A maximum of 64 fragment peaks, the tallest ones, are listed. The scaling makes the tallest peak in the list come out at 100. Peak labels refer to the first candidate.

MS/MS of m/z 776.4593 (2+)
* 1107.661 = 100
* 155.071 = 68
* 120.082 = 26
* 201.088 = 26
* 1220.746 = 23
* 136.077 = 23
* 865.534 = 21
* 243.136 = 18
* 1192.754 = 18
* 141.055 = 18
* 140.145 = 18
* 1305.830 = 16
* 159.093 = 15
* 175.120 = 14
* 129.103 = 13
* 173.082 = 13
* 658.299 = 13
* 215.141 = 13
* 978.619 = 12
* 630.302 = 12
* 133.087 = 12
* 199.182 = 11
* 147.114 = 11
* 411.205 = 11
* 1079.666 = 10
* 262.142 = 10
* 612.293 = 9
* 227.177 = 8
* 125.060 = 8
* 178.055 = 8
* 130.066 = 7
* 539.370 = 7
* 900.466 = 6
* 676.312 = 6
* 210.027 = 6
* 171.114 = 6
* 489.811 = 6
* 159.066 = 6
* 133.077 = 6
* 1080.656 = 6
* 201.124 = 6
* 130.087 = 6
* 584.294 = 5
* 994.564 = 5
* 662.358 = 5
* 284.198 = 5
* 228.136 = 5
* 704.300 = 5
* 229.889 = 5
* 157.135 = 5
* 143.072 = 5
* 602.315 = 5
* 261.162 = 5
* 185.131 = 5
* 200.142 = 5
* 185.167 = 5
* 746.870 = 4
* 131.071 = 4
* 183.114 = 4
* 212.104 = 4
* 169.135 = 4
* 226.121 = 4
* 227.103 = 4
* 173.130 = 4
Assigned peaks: 171.114: b2, 284.198: b3, 539.370: b5, 865.534: b9, 978.619: b10, 489.811: b10++, 1107.661: b11, 1220.746: b12, 201.088: y2-H2O, 1079.666: a11, 1192.754: a12
Peptide matches: {"IGLVRPGTALELLEA": "99%"}
Elemental formula: C70H122N18O21
Calculated monoisotopic mass: 1550.9032 Da
Mass error: +0.5 ppm
Share of listed intensity explained: 31%
Cleavages seen: 7 of 14
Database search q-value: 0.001
Neutral mass: 1550.904 Da
Termini: one end was not made by the enzyme
Order not fixed by the main ion series: I1-G2, V4-R5, P6-A9, L13-A15

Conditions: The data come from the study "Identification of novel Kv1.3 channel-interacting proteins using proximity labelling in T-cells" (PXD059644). The sample derives from Homo sapiens. Conditions of this sample: strain: Jurkat clone E6-1; material: cells; medium: RPMI-1640 with 10% FBS. Digest: trypsin. For these measurements the instrument was Q Exactive. Peaks come from MaxQuant's processed lists, in which most multiply charged fragments are given as 1+.